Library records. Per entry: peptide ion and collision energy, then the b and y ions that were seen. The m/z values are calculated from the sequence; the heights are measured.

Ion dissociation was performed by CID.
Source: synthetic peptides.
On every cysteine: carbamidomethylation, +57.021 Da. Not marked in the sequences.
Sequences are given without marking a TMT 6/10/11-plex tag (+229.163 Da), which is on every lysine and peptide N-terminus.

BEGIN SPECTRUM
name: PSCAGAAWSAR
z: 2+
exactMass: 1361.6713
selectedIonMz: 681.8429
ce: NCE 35
#m/e RelativeIntensity annotation
246.156 20 y2
327.223 30 b1
333.188 50 y3
414.255 150 b2
519.267 100 y4
574.286 270 b3
590.305 110 y5
645.323 200 b4
661.342 210 y6
702.344 230 b5
718.363 340 y7
773.381 529 b6
789.400 350 y8
844.418 999 b7
949.431 300 y9
1030.498 390 b8
1036.463 210 y10
1117.530 280 b9
1188.567 320 b10
END SPECTRUM

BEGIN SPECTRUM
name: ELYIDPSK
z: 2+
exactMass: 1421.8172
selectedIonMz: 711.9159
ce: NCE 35
#m/e RelativeIntensity annotation
359.213 60 b1
376.276 60 y1
463.308 10 y2
472.297 60 b2
560.361 979 y3
635.360 120 b3
675.387 60 y4
748.444 80 b4
788.472 50 y5
863.471 999 b5
951.535 50 y6
1047.556 10 b7
1064.619 50 y7
END SPECTRUM

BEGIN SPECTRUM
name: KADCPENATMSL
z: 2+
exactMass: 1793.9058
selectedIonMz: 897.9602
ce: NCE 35
#m/e RelativeIntensity annotation
580.313 160 b6(2+)
587.428 80 b1
636.302 20 y6
637.334 380 b7(2+)
658.465 80 b2
672.853 659 b8(2+)
723.377 999 b9(2+)
773.492 949 b3
788.897 609 b10(2+)
832.413 709 b11(2+)
862.398 70 y8
933.523 120 b4
1022.428 260 y9
1159.618 100 b6
1273.661 60 b7
1344.698 70 b8
1445.746 20 b9
END SPECTRUM

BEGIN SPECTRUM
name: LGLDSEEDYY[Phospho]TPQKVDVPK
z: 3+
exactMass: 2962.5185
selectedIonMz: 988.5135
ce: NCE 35
#m/e RelativeIntensity annotation
343.254 100 b1
344.216 40 y4(2+)
376.276 410 y1
393.750 20 y5(2+)
400.276 100 b2
473.328 529 y2
513.360 110 b3
572.397 569 y3
628.387 569 b4
636.408 50 y7(2+)
684.934 450 y8(2+)
687.424 240 y4
715.419 100 b5
735.458 270 y9(2+)
786.492 240 y5
844.461 170 b6
856.973 480 y10(2+)
938.505 619 y11(2+)
973.504 290 b7
996.018 50 y12(2+)
1060.540 100 y13(2+)
1088.531 470 b8
1089.524 410 b14(2+)
1125.061 100 y14(2+)
1139.058 160 b15(2+)
1143.750 130 y6
1168.577 559 y15(2+)
1196.572 999 b16(2+)
1226.090 80 y16(2+)
1246.106 470 b17(2+)
1251.594 110 b9
1271.809 70 y7
1282.632 70 y17(2+)
1294.632 100 b18(2+)
1311.143 80 y18(2+)
1368.861 150 y8
1469.909 30 y9
1494.624 80 b10
1595.672 30 b11
1712.939 20 y10
1820.783 110 b13
END SPECTRUM

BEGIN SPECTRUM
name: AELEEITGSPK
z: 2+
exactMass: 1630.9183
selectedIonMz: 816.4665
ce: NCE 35
#m/e RelativeIntensity annotation
301.207 70 b1
376.276 170 y1
430.250 320 b2
473.328 999 y2
543.334 190 b3
560.361 160 y3
617.382 470 y4
672.377 450 b4
718.430 719 y5
801.419 719 b5
831.514 340 y6
914.503 559 b6
960.556 330 y7
1015.551 360 b7
1072.572 190 b8
1089.599 230 y8
1159.604 589 b9
1202.683 250 y9
1256.657 30 b10
1331.726 130 y10
END SPECTRUM

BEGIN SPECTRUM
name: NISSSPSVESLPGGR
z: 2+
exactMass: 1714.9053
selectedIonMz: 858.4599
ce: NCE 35
#m/e RelativeIntensity annotation
344.213 480 b1
386.215 400 y4
457.297 410 b2
499.299 100 y5
543.283 20 y11(2+)
544.329 290 b3
586.331 729 y6
630.315 20 y13(2+)
631.361 250 b4
715.373 190 y7
718.393 609 b5
814.442 100 y8
815.446 40 b6
901.474 50 y9
902.478 120 b7
998.527 889 y10
1001.547 140 b8
1085.559 340 y11
1130.589 509 b9
1172.591 350 y12
1217.621 240 b10
1259.623 999 y13
1330.705 440 b11
1372.707 360 y14
1484.779 10 b13
1541.801 100 b14
END SPECTRUM

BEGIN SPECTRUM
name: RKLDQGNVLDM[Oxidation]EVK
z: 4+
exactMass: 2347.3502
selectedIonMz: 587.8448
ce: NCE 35
#m/e RelativeIntensity annotation
324.552 50 b4(3+)
367.238 10 b5(3+)
376.276 609 y1
433.728 40 y5(2+)
457.282 60 b8(3+)
475.344 350 y2
486.324 200 b4(2+)
490.270 10 y6(2+)
494.977 210 b9(3+)
533.319 509 b10(3+)
578.864 100 b6(2+)
582.331 70 b11(3+)
604.387 200 y3
625.337 999 y9(2+)
635.885 30 b7(2+)
658.368 769 b13(3+)
685.419 140 b8(2+)
689.366 30 y10(2+)
741.961 310 b9(2+)
743.529 70 b2
751.422 60 y4
799.475 280 b10(2+)
803.421 10 y12(2+)
866.449 50 y5
872.993 50 b11(2+)
937.514 120 b12(2+)
END SPECTRUM

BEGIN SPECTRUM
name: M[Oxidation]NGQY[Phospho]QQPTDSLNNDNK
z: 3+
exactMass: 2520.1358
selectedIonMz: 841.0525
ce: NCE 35
#m/e RelativeIntensity annotation
376.276 110 y1
377.206 40 b1
417.219 20 y5(2+)
473.761 60 y6(2+)
490.319 130 y2
491.249 80 b2
517.277 30 y7(2+)
548.270 20 b3
574.791 30 y8(2+)
605.346 120 y3
625.315 10 y9(2+)
673.841 999 y10(2+)
676.329 120 b4
719.389 180 y4
737.870 130 y11(2+)
801.900 230 y12(2+)
833.431 260 y5
919.358 100 b5
923.414 50 y13(2+)
946.516 80 y6
1015.955 40 y15(2+)
1033.548 90 y7
1047.417 170 b6
1072.976 20 y16(2+)
1148.574 30 y8
1175.475 809 b7
1249.622 20 y9
1346.675 80 y10
1373.576 30 b9
1488.603 30 b10
END SPECTRUM